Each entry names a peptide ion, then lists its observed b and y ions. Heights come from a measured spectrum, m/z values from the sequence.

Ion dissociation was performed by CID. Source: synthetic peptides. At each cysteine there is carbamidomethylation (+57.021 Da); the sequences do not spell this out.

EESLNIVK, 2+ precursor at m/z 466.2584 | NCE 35
147.113	39	y1
246.181	48	y2
259.092	6	b2
337.216	15	y6^2
359.265	36	y3
401.737	3	y7^2
473.308	100	y4
586.392	12	y5
673.424	33	y6
785.404	6	b7
802.467	6	y7

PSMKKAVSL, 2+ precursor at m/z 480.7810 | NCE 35
185.092	20	b2
219.134	63	y2
316.133	6	b3
318.202	4	y3
322.183	1	b6^2
323.218	7	y6^2
371.718	58	b7^2
389.239	85	y4
415.234	82	b8^2
432.255	5	y8^2
444.228	12	b4
517.334	29	y5
572.323	10	b5
643.360	15	b6
645.429	100	y6
742.428	90	b7
776.470	42	y7
829.460	14	b8

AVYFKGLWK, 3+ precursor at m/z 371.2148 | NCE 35
171.113	13	b2
390.226	5	b7^2
471.266	100	y7^2
520.800	5	y8^2

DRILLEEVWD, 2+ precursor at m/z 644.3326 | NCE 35
320.124	31	y2
385.219	2	b3
419.193	5	y3
484.774	9	b8^2
498.303	9	b4
548.235	16	y4
577.814	100	b9^2
586.819	1	y9^2
611.388	16	b5
677.278	10	y5
740.430	22	b6
790.362	5	y6
869.473	14	b7
903.446	2	y7
968.541	93	b8
1016.530	2	y8

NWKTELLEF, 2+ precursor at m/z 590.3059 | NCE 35
265.640	1	b4^2
295.129	14	y2
301.130	15	b2
408.213	8	y3
429.224	5	b3
443.245	10	b7^2
507.766	100	b8^2
521.297	7	y4
530.272	3	b4
533.284	7	y8^2
650.340	1	y5
659.315	6	b5
751.387	9	y6
772.399	13	b6
879.482	29	y7
885.483	41	b7
1014.525	30	b8

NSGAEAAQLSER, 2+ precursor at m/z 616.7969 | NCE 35
175.119	2	y1
202.082	15	b2
259.104	20	b3
304.162	23	y2
330.141	23	b4
391.194	74	y3
459.183	30	b5
487.749	3	y9^2
504.278	51	y4
516.259	10	y10^2
530.221	26	b6
559.775	23	y11^2
601.258	20	b7
632.336	66	y5
703.373	90	y6
729.316	23	b8
774.410	100	y7
842.400	37	b9
903.453	89	y8
929.432	18	b10
974.490	18	y9
1031.512	41	y10
1058.475	8	b11

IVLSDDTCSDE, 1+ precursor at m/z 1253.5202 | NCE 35
510.150	8	y4
528.303	6	b5
611.198	11	y5
643.330	14	b6
726.225	22	y6
744.377	20	b7
841.252	16	y7
904.408	36	b8
928.284	44	y8
991.440	21	b9
1041.368	100	y9
1106.467	96	b10
1140.436	7	y10

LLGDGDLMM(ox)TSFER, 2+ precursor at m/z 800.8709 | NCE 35
284.197	1	b3
304.162	4	y2
399.224	11	b4
451.230	13	y3
456.245	2	b5
459.196	2	y7^2
515.738	3	y8^2
538.262	38	y4
571.272	12	b6
601.763	5	y10^2
639.310	39	y5
659.276	3	y11^2
684.356	10	b7
687.787	100	y12^2
744.329	28	y13^2
786.345	15	y6
815.397	3	b8
917.386	57	y7
962.432	8	b9
1030.470	35	y8
1063.480	9	b10
1145.497	10	y9
1150.512	4	b11
1202.518	40	y10
1297.580	3	b12
1317.545	9	y11
1374.566	43	y12
1426.623	7	b13

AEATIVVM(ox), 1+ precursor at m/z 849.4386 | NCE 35
265.122	8	y2
272.124	10	b3
364.190	41	y3
373.172	3	b4
477.274	14	y4
486.256	34	b5
578.322	14	y5
585.324	100	b6
649.359	15	y6
684.393	88	b7

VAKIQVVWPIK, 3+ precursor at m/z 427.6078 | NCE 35
130.602	1	y2^2
147.113	2	y1
171.113	6	b2
270.679	3	b5^2
272.168	3	y4^2
320.213	9	b6^2
321.702	7	y5^2
357.250	16	y3
369.747	13	b7^2
371.237	1	y6^2
412.292	1	b4
462.787	4	b8^2
511.313	5	b9^2
540.350	8	b5
543.329	49	y4
555.855	44	y9^2
591.374	100	y10^2
639.419	26	b6
642.397	19	y5
738.487	5	b7
741.466	5	y6
982.608	2	y8

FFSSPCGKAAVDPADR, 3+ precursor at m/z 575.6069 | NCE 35
229.622	3	y4^2
287.135	1	y5^2
295.144	18	b2
336.669	2	y6^2
361.183	1	y3
382.176	3	b3
458.236	38	y4
469.208	2	b4
471.754	13	y9^2
491.726	2	b9^2
527.245	7	b10^2
566.261	12	b5
628.806	28	y12^2
634.292	19	b12^2
672.331	21	y6
715.838	100	y14^2
726.292	3	b6
743.368	4	y7
789.372	11	y15^2
814.405	2	y8
982.445	1	b9
1053.482	3	b10

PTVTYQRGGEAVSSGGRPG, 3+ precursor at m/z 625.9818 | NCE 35
199.108	4	b2
298.176	3	b3
329.193	2	y3
386.215	5	y4
399.224	4	b4
423.727	3	b7^2
443.236	25	y5
452.238	1	b8^2
458.728	1	y10^2
487.239	2	y11^2
515.749	2	y12^2
530.268	28	y6
545.270	15	b10^2
562.287	6	b5
580.788	65	b11^2
593.800	26	y13^2
617.300	53	y7
630.323	3	b12^2
657.829	18	y14^2
673.839	24	b13^2
690.346	2	b6
716.369	15	y8
717.355	14	b14^2
739.361	33	y15^2
745.865	3	b15^2
787.406	8	y9
789.885	79	y16^2
839.419	100	y17^2
846.447	3	b7
852.427	26	b17^2
889.943	32	y18^2
1030.491	1	y12
1089.532	3	b10
1160.569	4	b11
1259.638	1	b12